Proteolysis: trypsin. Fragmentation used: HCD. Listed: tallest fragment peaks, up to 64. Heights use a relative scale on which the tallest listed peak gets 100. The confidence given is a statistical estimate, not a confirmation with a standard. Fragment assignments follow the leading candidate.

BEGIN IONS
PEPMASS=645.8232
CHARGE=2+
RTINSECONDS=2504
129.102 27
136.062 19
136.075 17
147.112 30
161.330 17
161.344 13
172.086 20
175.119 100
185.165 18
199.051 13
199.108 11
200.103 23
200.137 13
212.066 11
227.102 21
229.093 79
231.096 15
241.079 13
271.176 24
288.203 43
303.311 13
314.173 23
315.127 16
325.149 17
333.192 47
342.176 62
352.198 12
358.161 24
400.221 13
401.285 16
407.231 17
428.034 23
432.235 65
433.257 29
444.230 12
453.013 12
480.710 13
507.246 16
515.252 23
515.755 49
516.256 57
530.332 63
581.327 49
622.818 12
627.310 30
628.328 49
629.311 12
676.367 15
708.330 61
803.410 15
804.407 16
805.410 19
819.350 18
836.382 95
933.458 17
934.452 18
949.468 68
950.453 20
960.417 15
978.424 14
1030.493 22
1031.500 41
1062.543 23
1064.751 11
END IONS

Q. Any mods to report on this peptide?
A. No reportable modification.

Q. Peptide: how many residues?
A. Residue count: 12.

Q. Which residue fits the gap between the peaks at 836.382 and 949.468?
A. The observed gap, 113.086, agrees with the residue mass of leucine or isoleucine (L/I), 113.084.

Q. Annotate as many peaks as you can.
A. y_1 175.12, b_2-NH3 212.07, b_2 229.09, b_3-NH3 325.15, y_3 333.19, b_3 342.18, y_5 507.25, y_7 708.33, y_8-NH3 819.35, y_8 836.38, y_9 949.47, y_10 1062.54

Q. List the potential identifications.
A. NNLLQSNSSASR
Match confidence: 0.99
Alternatives: none close

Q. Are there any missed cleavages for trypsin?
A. It has none.

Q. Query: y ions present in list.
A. y1, y3, y5, y7, y8, y9 and y10.